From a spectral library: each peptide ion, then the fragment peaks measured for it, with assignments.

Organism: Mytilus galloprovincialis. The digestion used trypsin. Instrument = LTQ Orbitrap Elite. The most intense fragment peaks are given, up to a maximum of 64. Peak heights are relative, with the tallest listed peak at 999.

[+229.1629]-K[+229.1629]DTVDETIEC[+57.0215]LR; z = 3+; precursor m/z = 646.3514
mz:102.055 ab:37 imm(E)
mz:116.070 ab:46
mz:133.043 ab:82 imm(C(cam))
mz:158.092 ab:67 y(1)-NH3
mz:175.119 ab:280 y(1)
mz:187.144 ab:34
mz:188.159 ab:44
mz:215.139 ab:35
mz:230.170 ab:357 cleaved tag
mz:246.127 ab:93
mz:247.196 ab:35
mz:251.247 ab:316
mz:253.253 ab:347
mz:255.248 ab:999
mz:255.261 ab:849
mz:257.255 ab:643
mz:259.261 ab:526
mz:259.274 ab:668
mz:271.176 ab:63 y(2)-NH3
mz:288.203 ab:63 y(2)
mz:290.080 ab:52
mz:346.124 ab:38 int DET
mz:376.275 ab:43
mz:388.257 ab:67
mz:431.206 ab:82 y(3)-NH3
mz:448.233 ab:142 y(3)
mz:489.145 ab:38
mz:545.329 ab:54
mz:547.338 ab:59
mz:559.431 ab:47 a(1)
mz:559.826 ab:73
mz:577.275 ab:114 y(4)
mz:630.469 ab:119
mz:690.359 ab:99 y(5)
mz:702.454 ab:514 b(2)
mz:791.407 ab:147 y(6)
mz:803.492 ab:139 b(3)
mz:860.473 ab:65
mz:874.572 ab:105
mz:889.961 ab:45
mz:902.439 ab:40 y(7)-H2O
mz:920.448 ab:311 y(7)
mz:945.620 ab:40
mz:1017.596 ab:450 b(5)
mz:1035.474 ab:180 y(8)
mz:1134.542 ab:62 y(9)
mz:1146.633 ab:346 b(6)
mz:1191.559 ab:46
mz:1203.650 ab:118
mz:1219.683 ab:143 a(7)
mz:1229.665 ab:230 b(7)-H2O
mz:1235.589 ab:172 y(10)
mz:1247.679 ab:395 b(7)
mz:1290.761 ab:83
mz:1332.772 ab:36
mz:1350.622 ab:97 y(11)
mz:1489.803 ab:60 b(9)
mz:1606.757 ab:49
mz:1620.798 ab:41
mz:1621.789 ab:87
mz:1624.782 ab:69
mz:1626.804 ab:155
mz:1779.913 ab:395
mz:1781.917 ab:145
Probability correct: 99%

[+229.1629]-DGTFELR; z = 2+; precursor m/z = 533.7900
mz:102.054 ab:82 imm(E)
mz:112.087 ab:66 imm(R-NH3)
mz:115.087 ab:67
mz:116.070 ab:75
mz:120.081 ab:414 imm(F)
mz:136.076 ab:43
mz:156.113 ab:106
mz:158.092 ab:280 y(1)-NH3
mz:173.149 ab:47
mz:175.119 ab:966 y(1)
mz:186.153 ab:76
mz:188.160 ab:60
mz:197.128 ab:47
mz:215.139 ab:74
mz:230.170 ab:541 cleaved tag
mz:248.181 ab:56
mz:249.123 ab:111
mz:251.247 ab:999
mz:253.242 ab:558
mz:253.254 ab:899
mz:255.248 ab:760
mz:255.261 ab:451
mz:257.255 ab:847
mz:259.262 ab:688
mz:259.274 ab:592
mz:271.176 ab:219 y(2)-NH3
mz:273.212 ab:120
mz:274.103 ab:42
mz:277.118 ab:156
mz:288.134 ab:94
mz:288.203 ab:720 y(2)
mz:345.197 ab:164 b(1)
mz:369.188 ab:90
mz:376.275 ab:87
mz:382.209 ab:60
mz:402.219 ab:148 b(2)
mz:435.188 ab:49 int GTFE
mz:445.733 ab:126
mz:459.239 ab:76
mz:475.271 ab:254 a(3)
mz:485.256 ab:90 b(3)-H2O
mz:503.266 ab:786 b(3)
mz:547.283 ab:45 y(4)-NH3
mz:564.314 ab:70 y(4)
mz:578.314 ab:63
mz:606.308 ab:58
mz:622.339 ab:309 a(4)
mz:650.335 ab:501 b(4)
mz:661.327 ab:46
mz:678.350 ab:45
mz:707.333 ab:124
mz:722.383 ab:655 y(6)
mz:751.381 ab:313 a(5)
mz:779.377 ab:449 b(5)
mz:837.409 ab:84
mz:891.409 ab:54
mz:894.428 ab:87
mz:906.455 ab:44
mz:907.471 ab:69
mz:908.455 ab:133
mz:909.446 ab:247
mz:910.467 ab:164
mz:911.453 ab:395
mz:1066.571 ab:301 precursor
Probability correct: 99%

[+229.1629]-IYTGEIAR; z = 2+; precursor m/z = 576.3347
mz:102.054 ab:40 imm(E)
mz:110.071 ab:74
mz:112.087 ab:42 imm(R-NH3)
mz:115.086 ab:41
mz:116.070 ab:39
mz:136.075 ab:96 imm(Y)
mz:156.077 ab:41
mz:158.092 ab:129 y(1)-NH3
mz:173.149 ab:47
mz:175.119 ab:440 y(1)
mz:186.153 ab:81
mz:187.071 ab:44
mz:188.159 ab:68
mz:229.129 ab:81 y(2)-NH3
mz:230.170 ab:999 cleaved tag
mz:246.156 ab:55 y(2)
mz:253.242 ab:820
mz:253.254 ab:919
mz:255.248 ab:792
mz:255.261 ab:744
mz:257.255 ab:775
mz:259.262 ab:561
mz:259.274 ab:329
mz:261.268 ab:664
mz:265.118 ab:52
mz:288.119 ab:114
mz:306.159 ab:125
mz:315.259 ab:151 a(1)
mz:318.123 ab:59
mz:343.254 ab:138 b(1)
mz:345.197 ab:70
mz:349.243 ab:57
mz:351.311 ab:43
mz:359.240 ab:71 y(3)
mz:376.276 ab:82
mz:377.238 ab:43
mz:420.281 ab:61
mz:423.186 ab:38
mz:433.297 ab:113
mz:451.183 ab:75
mz:458.281 ab:82
mz:492.266 ab:335
mz:506.318 ab:72 b(2)
mz:521.292 ab:49
mz:545.302 ab:39 y(5)
mz:557.348 ab:54
mz:562.339 ab:43
mz:570.308 ab:74
mz:607.365 ab:49 b(3)
mz:646.351 ab:52 y(6)
mz:659.392 ab:302
mz:664.385 ab:164 b(4)
mz:686.392 ab:98
mz:765.434 ab:170 a(5)
mz:793.430 ab:293 b(5)
mz:807.387 ab:40
mz:809.413 ab:218 y(7)
mz:922.496 ab:81
mz:993.445 ab:42
mz:993.530 ab:127
mz:994.533 ab:205
mz:996.541 ab:290
mz:997.456 ab:55
mz:1151.657 ab:167 precursor
Probability correct: 99%

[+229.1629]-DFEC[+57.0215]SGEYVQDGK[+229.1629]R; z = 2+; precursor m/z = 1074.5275
mz:173.149 ab:53
mz:175.119 ab:235 y(1)
mz:176.160 ab:45
mz:186.152 ab:55
mz:188.160 ab:51
mz:229.167 ab:54
mz:230.170 ab:565 cleaved tag
mz:248.181 ab:48
mz:251.247 ab:769
mz:253.241 ab:685
mz:253.254 ab:611
mz:255.248 ab:796
mz:255.260 ab:570
mz:257.255 ab:734
mz:259.262 ab:580
mz:259.275 ab:668
mz:273.212 ab:195
mz:345.197 ab:549 b(1)
mz:415.285 ab:41
mz:433.296 ab:76
mz:464.271 ab:212 a(2)
mz:492.266 ab:155 b(2)
mz:572.371 ab:331 y(3)-NH3
mz:588.395 ab:48
mz:589.398 ab:999 y(3)
mz:593.312 ab:90 a(3)
mz:621.307 ab:251 b(3)
mz:687.395 ab:93 y(4)-NH3
mz:753.343 ab:112 a(4)
mz:781.334 ab:74 b(4)
mz:815.452 ab:90 y(5)-NH3
mz:832.476 ab:46 y(5)
mz:840.369 ab:54 a(5)
mz:868.363 ab:81 b(5)
mz:914.526 ab:57 y(6)-NH3
mz:925.386 ab:62 b(6)
mz:1026.441 ab:129
mz:1054.436 ab:227 b(7)
mz:1094.605 ab:86 y(7)
mz:1137.752 ab:50
mz:1146.959 ab:48
mz:1175.923 ab:40
mz:1189.494 ab:59 a(8)
mz:1194.446 ab:52
mz:1217.490 ab:86 b(8)
mz:1263.640 ab:57 y(9)-NH3
mz:1266.330 ab:42
mz:1272.366 ab:41
mz:1280.668 ab:57 y(9)
mz:1348.014 ab:41
mz:1350.675 ab:51 y(10)-NH3
mz:1421.711 ab:46
mz:1510.712 ab:42 y(11)-NH3
mz:1527.720 ab:178 y(11)
mz:1559.637 ab:79 b(11)
mz:1656.763 ab:66 y(12)
mz:1663.753 ab:48
mz:1691.018 ab:59
mz:1781.193 ab:44
mz:1786.782 ab:53 y(13)-NH3
mz:1803.830 ab:217 y(13)
mz:1973.864 ab:91
mz:1990.885 ab:352
mz:1993.913 ab:65
Probability correct: 99%